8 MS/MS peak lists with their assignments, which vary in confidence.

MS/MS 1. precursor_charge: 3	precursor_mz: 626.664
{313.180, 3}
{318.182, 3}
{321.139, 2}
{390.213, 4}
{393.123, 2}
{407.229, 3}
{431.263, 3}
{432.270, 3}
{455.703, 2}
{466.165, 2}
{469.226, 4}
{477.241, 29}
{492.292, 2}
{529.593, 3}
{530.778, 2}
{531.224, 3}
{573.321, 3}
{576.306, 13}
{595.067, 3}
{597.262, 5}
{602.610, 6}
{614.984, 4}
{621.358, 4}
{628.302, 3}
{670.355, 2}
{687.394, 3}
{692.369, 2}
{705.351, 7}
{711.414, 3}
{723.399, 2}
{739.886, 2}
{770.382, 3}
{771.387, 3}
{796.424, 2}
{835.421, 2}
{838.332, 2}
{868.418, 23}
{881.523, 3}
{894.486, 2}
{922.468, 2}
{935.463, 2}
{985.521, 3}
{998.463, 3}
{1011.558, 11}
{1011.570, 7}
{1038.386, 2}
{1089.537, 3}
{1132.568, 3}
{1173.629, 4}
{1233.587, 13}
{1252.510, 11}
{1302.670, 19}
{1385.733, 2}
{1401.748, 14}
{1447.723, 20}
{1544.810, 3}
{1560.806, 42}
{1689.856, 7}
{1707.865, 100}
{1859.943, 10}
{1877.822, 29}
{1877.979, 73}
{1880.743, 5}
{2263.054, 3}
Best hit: GLFLK[+86.0368]HVEYEVSSQR [fairly high, 90%]
Modifications: hydroxyisobutyrylation on K5
From protein: Sorting nexin-8 (Snx8, Q8CFD4)
Peak labels: b3 318.18, y3 390.21, b4 431.26, y4 477.24, y5 576.31, b11-H2O++ 692.37, y6 705.35, y7 868.42, b7 881.52, b9 1173.63, y10 1233.59, b10 1302.67, b11 1401.75, y11 1447.72, y12 1560.81, y13-H2O 1689.86, y13 1707.87, p 1877.98

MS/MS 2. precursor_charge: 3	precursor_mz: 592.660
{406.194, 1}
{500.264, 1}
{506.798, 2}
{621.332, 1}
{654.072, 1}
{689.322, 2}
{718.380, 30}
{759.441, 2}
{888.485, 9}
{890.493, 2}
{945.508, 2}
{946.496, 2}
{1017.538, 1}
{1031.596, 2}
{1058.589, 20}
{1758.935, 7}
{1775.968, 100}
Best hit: KKPEYLEGLPEK[+86.0368]MK [low, 40%] / other [low, 60%]
Peak labels: y8-H2O++ 500.26, y4 621.33, y5 718.38, b6 759.44, b7 888.49, b8 945.51, y8 1017.54, b9 1058.59, p 1775.97

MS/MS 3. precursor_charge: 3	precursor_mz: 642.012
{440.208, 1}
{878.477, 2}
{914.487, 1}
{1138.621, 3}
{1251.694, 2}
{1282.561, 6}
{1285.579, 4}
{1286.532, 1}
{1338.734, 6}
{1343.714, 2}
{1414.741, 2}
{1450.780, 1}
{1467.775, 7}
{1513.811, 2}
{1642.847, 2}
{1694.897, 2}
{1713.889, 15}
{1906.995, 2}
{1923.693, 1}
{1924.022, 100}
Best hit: PIAEVAISHQQLYEIGR [fairly high, 90%]
Modifications: none
From protein: Hydroxylysine kinase (Hykk, Q5U5V2)
Peak labels: y7 878.48, y11 1343.71, y12 1414.74, b13 1450.78, y13 1513.81, y14 1642.85, y15 1713.89, p 1924.02

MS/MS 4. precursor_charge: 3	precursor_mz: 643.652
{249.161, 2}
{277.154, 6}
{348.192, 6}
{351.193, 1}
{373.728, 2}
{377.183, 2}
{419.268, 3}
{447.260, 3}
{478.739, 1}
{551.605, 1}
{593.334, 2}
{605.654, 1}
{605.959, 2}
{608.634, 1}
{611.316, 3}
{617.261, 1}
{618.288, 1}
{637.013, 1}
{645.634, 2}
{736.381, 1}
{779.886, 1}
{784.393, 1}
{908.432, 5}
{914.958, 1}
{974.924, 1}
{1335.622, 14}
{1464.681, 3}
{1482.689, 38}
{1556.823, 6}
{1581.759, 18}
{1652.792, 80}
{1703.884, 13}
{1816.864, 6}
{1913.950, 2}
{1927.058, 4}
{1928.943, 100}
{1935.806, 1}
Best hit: LYAVFTDYEHDK[+86.0368]VSR [low, 40%] / other [low, 60%]
Peak labels: a2 249.16, b2 277.15, b3 348.19, a4 419.27, b4 447.26, y7++ 478.74, y13+++ 551.61, y14+++ 605.96, y14++ 908.43, y10 1335.62, y11-H2O 1464.68, y11 1482.69, y12 1581.76, y13 1652.79, p 1928.94

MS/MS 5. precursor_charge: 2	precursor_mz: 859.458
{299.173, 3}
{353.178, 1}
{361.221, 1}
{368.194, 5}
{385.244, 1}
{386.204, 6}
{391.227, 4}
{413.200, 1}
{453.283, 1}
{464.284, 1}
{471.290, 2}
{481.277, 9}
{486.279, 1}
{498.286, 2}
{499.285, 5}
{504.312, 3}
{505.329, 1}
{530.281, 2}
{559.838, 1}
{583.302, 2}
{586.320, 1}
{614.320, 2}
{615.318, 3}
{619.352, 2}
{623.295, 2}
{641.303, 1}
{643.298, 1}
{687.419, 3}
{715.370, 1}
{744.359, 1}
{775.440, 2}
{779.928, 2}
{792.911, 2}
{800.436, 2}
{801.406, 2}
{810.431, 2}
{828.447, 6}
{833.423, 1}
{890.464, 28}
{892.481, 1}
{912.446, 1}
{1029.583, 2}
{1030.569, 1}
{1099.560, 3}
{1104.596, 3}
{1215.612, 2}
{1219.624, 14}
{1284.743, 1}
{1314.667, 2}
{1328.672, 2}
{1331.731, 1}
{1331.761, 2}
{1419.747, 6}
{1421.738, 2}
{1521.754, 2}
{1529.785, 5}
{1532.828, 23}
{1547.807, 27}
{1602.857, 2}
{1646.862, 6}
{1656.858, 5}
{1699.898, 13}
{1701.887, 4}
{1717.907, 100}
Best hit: AVQSLDK[+86.0368]N[+0.9840]GVDLLMK [fairly high, 90%]
Modifications: hydroxyisobutyrylation on K7 and deamidation on N8
From protein: Actin-related protein 2/3 complex subunit 5 (Arpc5, Q9CPW4)
Peak labels: b3 299.17, b4-H2O 368.19, b4 386.20, a5 471.29, b5-H2O 481.28, b5 499.29, y4 504.31, int SLDK[+86.0368] 530.28, a6 586.32, b6 614.32, y5 619.35, y7 775.44, b7-H2O 810.43, b7 828.45, y8 890.46, b10 1099.56, y9 1104.60, y10 1219.62, y12 1419.75, y13-H2O 1529.79, y13 1547.81, y14 1646.86, p 1717.91

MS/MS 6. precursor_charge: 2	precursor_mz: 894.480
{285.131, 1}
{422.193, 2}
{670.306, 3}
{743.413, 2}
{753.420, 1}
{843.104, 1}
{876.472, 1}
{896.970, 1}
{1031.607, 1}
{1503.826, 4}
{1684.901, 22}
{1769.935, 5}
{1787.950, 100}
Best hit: FHHTFSPEIAK[+86.0368]FLK [very low, 30%] / other [medium, 70%]
Peak labels: b2 285.13, b3 422.19, b5 670.31, y12-H2O++ 743.41, y8 1031.61, y12 1503.83

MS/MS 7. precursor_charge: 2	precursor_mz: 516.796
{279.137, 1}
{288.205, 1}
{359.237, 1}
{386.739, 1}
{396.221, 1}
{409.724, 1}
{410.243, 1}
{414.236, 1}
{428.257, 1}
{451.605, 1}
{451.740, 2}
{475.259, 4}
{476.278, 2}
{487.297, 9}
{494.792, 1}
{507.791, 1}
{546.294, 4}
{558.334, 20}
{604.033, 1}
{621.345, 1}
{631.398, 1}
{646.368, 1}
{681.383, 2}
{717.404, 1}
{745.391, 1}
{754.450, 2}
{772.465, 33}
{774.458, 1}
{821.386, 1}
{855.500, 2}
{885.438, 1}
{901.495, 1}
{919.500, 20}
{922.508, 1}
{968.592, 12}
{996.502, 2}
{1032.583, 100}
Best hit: IM[+15.9949]K[+86.0368]AQALR [fairly high, 90%]
Modifications: oxidation on M2 and hydroxyisobutyrylation on K3
Peak labels: y2 288.21, y3 359.24, y6++ 386.74, int K[+86.0368]AQ 414.24, y7-NH3++ 451.74, b3 475.26, y4 487.30, p-H2O++ 507.79, b4 546.29, y5 558.33, b6 745.39, y6 772.47, y7-CH4SO 855.50, y7 919.50, p 1032.58

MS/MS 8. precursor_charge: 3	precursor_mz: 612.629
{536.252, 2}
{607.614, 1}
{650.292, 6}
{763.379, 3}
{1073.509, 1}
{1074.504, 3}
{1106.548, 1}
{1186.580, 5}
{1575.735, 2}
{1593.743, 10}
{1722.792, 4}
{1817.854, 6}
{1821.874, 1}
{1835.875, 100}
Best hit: LEEDKDEK[+86.0368]INEMTR [very low, 35%] / other [medium, 65%]
Peak labels: y4 536.25, y5 650.29, y6 763.38, b8 1073.51, y8 1106.55, b9 1186.58, y12-H2O 1575.74, y12 1593.74, y13 1722.79, p 1835.88

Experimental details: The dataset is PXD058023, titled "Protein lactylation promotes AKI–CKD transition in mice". Source species: Mus musculus. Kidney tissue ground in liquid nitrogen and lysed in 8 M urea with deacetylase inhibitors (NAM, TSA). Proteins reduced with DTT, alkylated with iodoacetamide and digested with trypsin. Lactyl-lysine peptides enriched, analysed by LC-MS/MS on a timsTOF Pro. Protein digestion was performed with trypsin. MS used: timsTOF Pro. Charge deconvolution was applied to those fragments whose charge was readable.